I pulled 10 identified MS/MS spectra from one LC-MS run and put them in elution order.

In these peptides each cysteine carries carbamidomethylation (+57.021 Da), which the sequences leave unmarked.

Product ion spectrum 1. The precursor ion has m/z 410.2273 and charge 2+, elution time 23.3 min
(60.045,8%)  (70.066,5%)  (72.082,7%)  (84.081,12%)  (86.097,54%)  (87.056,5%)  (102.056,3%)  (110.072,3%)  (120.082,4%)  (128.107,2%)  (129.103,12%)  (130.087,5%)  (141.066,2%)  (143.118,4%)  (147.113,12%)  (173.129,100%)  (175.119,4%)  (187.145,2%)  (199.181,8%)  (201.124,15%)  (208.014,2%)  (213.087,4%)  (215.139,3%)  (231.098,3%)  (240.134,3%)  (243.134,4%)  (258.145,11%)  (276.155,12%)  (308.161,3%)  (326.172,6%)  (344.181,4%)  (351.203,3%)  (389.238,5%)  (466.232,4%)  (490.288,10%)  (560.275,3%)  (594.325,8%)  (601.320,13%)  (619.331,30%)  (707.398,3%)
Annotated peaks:
  147.11 y1
  276.16 y2
  389.24 y3
  490.29 y4
  619.33 y5
  201.12 b2
  129.10 y1-H2O
  130.09 y1-NH3
  258.15 y2-H2O
  601.32 y5-H2O
  60.05 a1
  173.13 a2
  187.15 TI-CO internal
  213.09 ET-H2O internal
  215.14 TI internal
  231.10 ET internal
  243.13 LE internal
  326.17 LET-H2O internal
  344.18 LET internal
  84.08 K-NH3 immonium
  86.10 L/I immonium
  102.06 E immonium
Sequences that fit:
1. SLETIEK 0.99
Elemental formula: C35H62N8O14; Backbone bonds with an ion: 5 of 6; Observed mass: 818.440 Da; Order not shown by the fragments: S1-L2

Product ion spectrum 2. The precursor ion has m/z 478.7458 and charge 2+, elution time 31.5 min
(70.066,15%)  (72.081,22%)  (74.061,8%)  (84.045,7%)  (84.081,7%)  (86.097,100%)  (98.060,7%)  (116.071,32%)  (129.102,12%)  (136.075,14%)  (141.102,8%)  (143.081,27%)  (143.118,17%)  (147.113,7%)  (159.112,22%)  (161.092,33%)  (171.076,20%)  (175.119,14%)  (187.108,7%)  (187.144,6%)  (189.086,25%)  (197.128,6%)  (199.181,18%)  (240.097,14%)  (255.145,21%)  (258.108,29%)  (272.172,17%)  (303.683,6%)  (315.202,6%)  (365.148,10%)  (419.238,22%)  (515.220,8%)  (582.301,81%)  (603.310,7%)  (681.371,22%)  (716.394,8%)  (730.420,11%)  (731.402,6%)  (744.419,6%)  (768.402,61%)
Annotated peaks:
  175.12 y1
  272.17 y2
  419.24 y3
  582.30 y4
  681.37 y5
  768.40 y6
  189.09 b2
  255.15 y2-NH3
  171.08 b2-H2O
  258.11 b3-H2O
  161.09 a2
  159.11 SV-CO internal
  187.11 SV internal
  70.07 P immonium
  72.08 V immonium
  74.06 T immonium
  136.08 Y immonium
Sequences that fit:
1. STSVYFPR 0.99
Elemental formula: C44H65N11O13; Backbone bonds with an ion: 6 of 7; Observed mass: 955.477 Da; Order not shown by the fragments: S1-T2

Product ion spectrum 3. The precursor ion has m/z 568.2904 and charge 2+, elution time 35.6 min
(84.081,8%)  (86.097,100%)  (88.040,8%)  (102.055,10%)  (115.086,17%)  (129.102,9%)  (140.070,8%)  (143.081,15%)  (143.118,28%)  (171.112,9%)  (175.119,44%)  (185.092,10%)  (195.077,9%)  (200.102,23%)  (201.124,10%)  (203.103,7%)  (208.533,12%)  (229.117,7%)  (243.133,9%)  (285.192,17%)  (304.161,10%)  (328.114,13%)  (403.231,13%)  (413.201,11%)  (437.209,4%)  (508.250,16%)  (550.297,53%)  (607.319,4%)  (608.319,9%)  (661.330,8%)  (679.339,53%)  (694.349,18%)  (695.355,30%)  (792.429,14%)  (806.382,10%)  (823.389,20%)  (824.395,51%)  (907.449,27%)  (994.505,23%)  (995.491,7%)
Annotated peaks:
  175.12 y1
  437.21 y3
  508.25 y4
  607.32 y5
  304.16 y5^2+
  694.35 y6
  823.39 y7
  143.08 b2
  200.10 b3
  115.09 a2
  86.10 L/I immonium
  88.04 D immonium
  102.06 E immonium
Sequences that fit:
1. AAGIESVAFDR 0.99
Elemental formula: C49H78N14O17; Backbone bonds with an ion: 8 of 10; Observed mass: 1134.566 Da; Order not shown by the fragments: F9-D10
Further peaks fit a co-eluting peptide: ETDLEFVER/2 at m/z 569.28, with y3 403.23, y4 550.30, y5 679.34, y7 907.45

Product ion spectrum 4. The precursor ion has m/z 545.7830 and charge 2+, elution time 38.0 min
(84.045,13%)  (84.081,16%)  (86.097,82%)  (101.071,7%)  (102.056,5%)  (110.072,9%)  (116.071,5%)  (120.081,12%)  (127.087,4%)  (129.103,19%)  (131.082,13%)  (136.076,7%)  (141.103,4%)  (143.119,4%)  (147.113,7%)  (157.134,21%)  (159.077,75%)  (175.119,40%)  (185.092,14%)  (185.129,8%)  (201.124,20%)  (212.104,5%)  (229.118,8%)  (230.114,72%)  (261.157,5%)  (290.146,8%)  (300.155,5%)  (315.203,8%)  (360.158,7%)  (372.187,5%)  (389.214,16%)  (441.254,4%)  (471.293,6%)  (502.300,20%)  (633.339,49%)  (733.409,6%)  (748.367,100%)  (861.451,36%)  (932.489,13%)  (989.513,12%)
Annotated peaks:
  175.12 y1
  290.15 y2
  389.21 y3
  502.30 y4
  633.34 y5
  748.37 y6
  861.45 y7
  932.49 y8
  989.51 y9
  159.08 b2
  230.11 b3
  372.19 y3-NH3
  212.10 b3-H2O
  131.08 a2
  157.13 AI-CO internal
  185.13 AI internal
  201.12 ID-CO internal
  229.12 ID internal
  300.16 AID internal
  360.16 IDM internal
  86.10 L/I immonium
Sequences that fit:
1. TGAIDMIVDR 0.99
Elemental formula: C45H79N13O16S; Backbone bonds with an ion: 9 of 9; Observed mass: 1089.551 Da; Order not shown by the fragments: none

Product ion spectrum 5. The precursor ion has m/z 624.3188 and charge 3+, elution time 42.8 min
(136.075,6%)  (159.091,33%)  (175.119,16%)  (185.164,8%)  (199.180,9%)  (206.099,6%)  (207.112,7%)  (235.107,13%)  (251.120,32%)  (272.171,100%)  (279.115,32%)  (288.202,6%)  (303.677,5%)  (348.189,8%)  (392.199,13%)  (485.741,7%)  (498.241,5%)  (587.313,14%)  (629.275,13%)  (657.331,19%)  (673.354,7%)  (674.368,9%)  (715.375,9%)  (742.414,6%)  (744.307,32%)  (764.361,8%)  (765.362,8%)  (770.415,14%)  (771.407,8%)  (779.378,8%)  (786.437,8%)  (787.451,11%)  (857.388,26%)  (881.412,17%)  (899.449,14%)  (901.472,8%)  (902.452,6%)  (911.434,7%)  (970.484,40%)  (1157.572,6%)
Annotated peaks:
  175.12 y1
  272.17 y2
  587.31 y5
  715.38 y6
  657.33 b6
  770.42 b7
  899.45 b8
  970.48 b9
  742.41 a7
  159.09 W immonium
Sequences that fit:
1. RVEQSGIEAWQSLDPR 0.99
Elemental formula: C80H127N25O27; Backbone bonds with an ion: 8 of 15; Observed mass: 1869.935 Da; Order not shown by the fragments: R1-G6, S12-D14

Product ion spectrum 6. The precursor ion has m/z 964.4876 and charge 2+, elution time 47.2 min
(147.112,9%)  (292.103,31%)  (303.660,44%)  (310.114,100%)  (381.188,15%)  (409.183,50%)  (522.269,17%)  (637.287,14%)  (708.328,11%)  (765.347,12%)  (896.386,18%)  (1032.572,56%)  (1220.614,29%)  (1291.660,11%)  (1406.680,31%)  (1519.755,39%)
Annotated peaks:
  147.11 y1
  1032.57 y9
  1220.61 y11
  1291.66 y12
  1406.68 y13
  1519.76 y14
  310.11 b3
  409.18 b4
  522.27 b5
  637.29 b6
  708.33 b7
  765.35 b8
  896.39 b9
  292.10 b3-H2O
  381.19 a4
Sequences that fit:
1. GDHVIDAGMPESFNVLVK 0.90
Elemental formula: C85H134N22O27S; Backbone bonds with an ion: 8 of 17; Observed mass: 1926.961 Da; Order not shown by the fragments: G1-H3, P10-V17

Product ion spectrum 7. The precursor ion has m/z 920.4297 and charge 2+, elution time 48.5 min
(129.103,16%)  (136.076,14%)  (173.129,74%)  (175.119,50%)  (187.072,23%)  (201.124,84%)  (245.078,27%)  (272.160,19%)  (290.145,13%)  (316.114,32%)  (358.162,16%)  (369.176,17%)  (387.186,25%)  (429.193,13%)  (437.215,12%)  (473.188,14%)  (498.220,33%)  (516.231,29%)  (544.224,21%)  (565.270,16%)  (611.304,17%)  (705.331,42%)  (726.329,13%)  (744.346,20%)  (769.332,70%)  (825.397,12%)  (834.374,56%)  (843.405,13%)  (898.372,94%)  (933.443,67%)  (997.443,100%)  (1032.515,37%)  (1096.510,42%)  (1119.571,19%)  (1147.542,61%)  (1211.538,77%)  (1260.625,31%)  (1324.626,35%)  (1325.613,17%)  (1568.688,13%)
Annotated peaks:
  175.12 y1
  290.15 y2
  437.22 y3
  565.27 y4
  769.33 y6
  898.37 y7
  997.44 y8
  1096.51 y9
  1211.54 y10
  1324.63 y11
  1568.69 y13
  201.12 b2
  272.16 b3
  387.19 b4
  516.23 b5
  744.35 b7
  843.41 b8
  705.33 y6-CH4SO
  834.37 y7-CH4SO
  933.44 y8-CH4SO
  1032.52 y9-CH4SO
  1147.54 y10-CH4SO
  1260.63 y11-CH4SO
  369.18 b4-H2O
  498.22 b5-H2O
  611.30 b6-H2O
  726.33 b7-H2O
  825.40 b8-H2O
  173.13 a2
  187.07 AD internal
  245.08 DE internal
  316.11 ADE internal
  358.16 DEL internal
  473.19 DELD internal
Sequences that fit:
1. SLADELDVVEGM(ox)QFDR 0.99
Elemental formula: C77H122N20O30S; Backbone bonds with an ion: 13 of 15; Observed mass: 1838.845 Da; Order not shown by the fragments: S1-L2, G11-M12

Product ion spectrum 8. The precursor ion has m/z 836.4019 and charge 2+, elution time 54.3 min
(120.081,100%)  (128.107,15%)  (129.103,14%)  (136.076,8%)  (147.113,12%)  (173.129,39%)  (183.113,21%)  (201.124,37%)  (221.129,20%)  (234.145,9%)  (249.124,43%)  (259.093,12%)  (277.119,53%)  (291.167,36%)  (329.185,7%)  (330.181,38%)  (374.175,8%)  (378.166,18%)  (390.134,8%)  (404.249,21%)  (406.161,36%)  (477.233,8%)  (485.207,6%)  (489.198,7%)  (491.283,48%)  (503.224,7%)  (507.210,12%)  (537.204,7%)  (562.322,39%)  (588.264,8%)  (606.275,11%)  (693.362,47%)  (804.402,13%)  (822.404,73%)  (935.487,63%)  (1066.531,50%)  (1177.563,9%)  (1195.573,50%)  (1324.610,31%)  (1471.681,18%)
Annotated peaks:
  147.11 y1
  234.15 y2
  291.17 y3
  404.25 y4
  491.28 y5
  562.32 y6
  693.36 y7
  822.40 y8
  935.49 y9
  1066.53 y10
  1195.57 y11
  1324.61 y12
  1471.68 y13
  201.12 b2
  477.23 b4
  606.28 b5
  129.10 y1-H2O
  804.40 y8-H2O
  1177.56 y11-H2O
  183.11 b2-H2O
  330.18 b3-H2O
  588.26 b5-H2O
  173.13 a2
  221.13 TF-CO internal
  249.12 TF internal
  259.09 EE internal
  277.12 FE internal
  329.19 ASLG internal
  374.18 EML internal
  378.17 TFE internal
  390.13 EEM internal
  406.16 FEE internal
  507.21 TFEE internal
  537.20 FEEM internal
  120.08 F immonium
Sequences that fit:
1. VTFEEMLEMASLGSK 0.99
Elemental formula: C72H118N16O25S2; Backbone bonds with an ion: 13 of 14; Observed mass: 1670.789 Da; Order not shown by the fragments: V1-T2

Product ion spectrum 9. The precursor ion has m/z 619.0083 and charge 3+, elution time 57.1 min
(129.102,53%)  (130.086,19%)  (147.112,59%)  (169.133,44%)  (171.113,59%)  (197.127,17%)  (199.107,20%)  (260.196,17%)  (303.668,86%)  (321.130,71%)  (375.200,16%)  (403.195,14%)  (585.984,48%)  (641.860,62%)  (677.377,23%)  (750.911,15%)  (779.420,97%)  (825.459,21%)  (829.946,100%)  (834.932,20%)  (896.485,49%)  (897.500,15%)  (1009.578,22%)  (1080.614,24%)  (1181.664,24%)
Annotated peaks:
  147.11 y1
  260.20 y2
  825.46 y6
  1009.58 y8
  1080.61 y9
  1181.66 y10
  641.86 y11^2+
  677.38 y12^2+
  750.91 y13^2+
  779.42 y14^2+
  829.95 y15^2+
  585.98 y16^3+
  197.13 b2
  129.10 y1-H2O
  130.09 y1-NH3
  169.13 a2
  171.11 PT-CO internal
  199.11 PT internal
  403.20 PTGF internal
Sequences that fit:
1. VPTGFATTALAFRDFLK 0.99
Elemental formula: C88H135N21O23; Backbone bonds with an ion: 12 of 16; Observed mass: 1854.003 Da; Order not shown by the fragments: L10-A11, F12-F15

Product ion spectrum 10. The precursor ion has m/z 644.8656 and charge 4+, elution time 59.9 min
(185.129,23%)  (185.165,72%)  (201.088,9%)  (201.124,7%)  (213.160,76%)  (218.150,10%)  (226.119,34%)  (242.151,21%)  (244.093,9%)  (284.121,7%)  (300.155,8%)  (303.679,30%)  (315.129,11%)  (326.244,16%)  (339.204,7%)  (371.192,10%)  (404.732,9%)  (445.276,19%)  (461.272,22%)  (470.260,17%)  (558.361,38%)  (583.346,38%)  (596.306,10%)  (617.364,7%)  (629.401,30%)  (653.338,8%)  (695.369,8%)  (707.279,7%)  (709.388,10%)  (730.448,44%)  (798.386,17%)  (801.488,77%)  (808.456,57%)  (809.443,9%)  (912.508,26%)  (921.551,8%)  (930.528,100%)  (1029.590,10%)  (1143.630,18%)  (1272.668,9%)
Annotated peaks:
  218.15 y2
  445.28 y4
  558.36 y5
  629.40 y6
  730.45 y7
  801.49 y8
  930.53 y9
  1029.59 y10
  1143.63 y11
  1272.67 y12
  213.16 b2
  326.24 b3
  583.35 b6
  808.46 b8
  921.55 b9
  201.12 y2-NH3
  912.51 y9-H2O
  185.17 a2
  185.13 LA internal
  201.09 AE internal
  226.12 PQ internal
  242.15 QL internal
  244.09 EN internal
  300.16 LAD internal
  315.13 AEN internal
  339.20 PQL internal
  371.19 LADA internal
Sequences that fit:
1. VLLADAPQLAAGLAENVEATALNIAK 0.99
Elemental formula: C114H194N30O37; Backbone bonds with an ion: 15 of 25; Observed mass: 2575.433 Da; Order not shown by the fragments: V1-L2, A4-A6, P7-Q8, A10-A14, N23-I24, A25-K26

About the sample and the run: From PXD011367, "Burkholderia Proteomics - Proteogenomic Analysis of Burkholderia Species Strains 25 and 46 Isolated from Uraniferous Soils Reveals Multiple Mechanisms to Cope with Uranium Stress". The sample comes from Burkholderia sp. H5.7(2011). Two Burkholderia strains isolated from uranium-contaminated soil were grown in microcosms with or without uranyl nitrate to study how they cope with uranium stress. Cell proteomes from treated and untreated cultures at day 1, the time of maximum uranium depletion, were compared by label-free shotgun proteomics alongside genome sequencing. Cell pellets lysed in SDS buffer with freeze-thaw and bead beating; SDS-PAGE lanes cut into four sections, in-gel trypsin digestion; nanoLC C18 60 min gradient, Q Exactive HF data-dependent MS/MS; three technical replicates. Sample details: strain: SRS-46; genome: SAMN08567954; material: cells; treatment: untreated (no uranium); dose: 0 µM uranium; time: 1 day; medium: 4 M medium with 0.04% yeast extract. The sample was digested using trypsin.